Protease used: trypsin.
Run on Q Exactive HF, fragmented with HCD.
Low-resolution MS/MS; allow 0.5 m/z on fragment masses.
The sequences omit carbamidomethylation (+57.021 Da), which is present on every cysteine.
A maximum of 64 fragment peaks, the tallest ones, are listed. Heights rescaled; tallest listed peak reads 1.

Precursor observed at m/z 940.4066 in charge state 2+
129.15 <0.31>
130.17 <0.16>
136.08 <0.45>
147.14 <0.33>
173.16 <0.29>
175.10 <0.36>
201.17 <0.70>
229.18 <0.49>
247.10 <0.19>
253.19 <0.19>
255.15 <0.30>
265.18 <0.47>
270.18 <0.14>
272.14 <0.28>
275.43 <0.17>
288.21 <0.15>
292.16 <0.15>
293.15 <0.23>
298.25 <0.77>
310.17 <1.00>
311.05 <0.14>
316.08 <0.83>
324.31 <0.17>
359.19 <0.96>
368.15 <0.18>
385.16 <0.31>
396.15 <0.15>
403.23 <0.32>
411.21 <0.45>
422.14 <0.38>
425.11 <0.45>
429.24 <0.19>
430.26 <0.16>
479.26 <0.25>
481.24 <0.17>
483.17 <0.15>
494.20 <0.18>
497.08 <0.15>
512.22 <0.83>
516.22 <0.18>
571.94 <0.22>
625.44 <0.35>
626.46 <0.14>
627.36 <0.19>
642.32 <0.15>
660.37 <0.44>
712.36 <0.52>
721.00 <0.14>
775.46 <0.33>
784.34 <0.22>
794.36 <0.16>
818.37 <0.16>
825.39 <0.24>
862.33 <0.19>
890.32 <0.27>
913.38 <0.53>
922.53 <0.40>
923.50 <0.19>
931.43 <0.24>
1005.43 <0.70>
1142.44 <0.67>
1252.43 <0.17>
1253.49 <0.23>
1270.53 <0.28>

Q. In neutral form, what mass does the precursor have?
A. From (m/z − 1.00728) × 2 we get 1878.799 Da.

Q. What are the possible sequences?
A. EYFGLQHDDDSVDSPR, 99%

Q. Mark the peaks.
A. {"y3": 359.19, "y9": 1005.43, "y10": 1142.44, "a2": 265.18, "Y immonium": 136.08, "y6": 660.37, "b3-H2O": 422.14, "y1": 175.10, "y7": 775.46, "y2-NH3": 255.15, "y2": 272.14, "y11": 1270.53, "y8": 890.32, "b4-H2O": 479.26, "parent-H2O²⁺": 931.43, "b2": 293.15, "y11-NH3": 1253.49, "y10²⁺": 571.94, "y14²⁺": 794.36, "b4": 497.08, "y6-H2O": 642.32, "y13²⁺": 721.00}

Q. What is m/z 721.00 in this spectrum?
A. That peak, m/z 721.00, is y13²⁺: the last 13 residues (GLQHDDDSVDSPR), charge 2+.

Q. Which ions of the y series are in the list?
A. y1, y2, y3, y6, y7, y8, y9, y10, y11, y13 and y14.

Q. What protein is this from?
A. Tyrosine-protein phosphatase non-receptor type 3 (PTPN3, P26045), residues 68 to 83.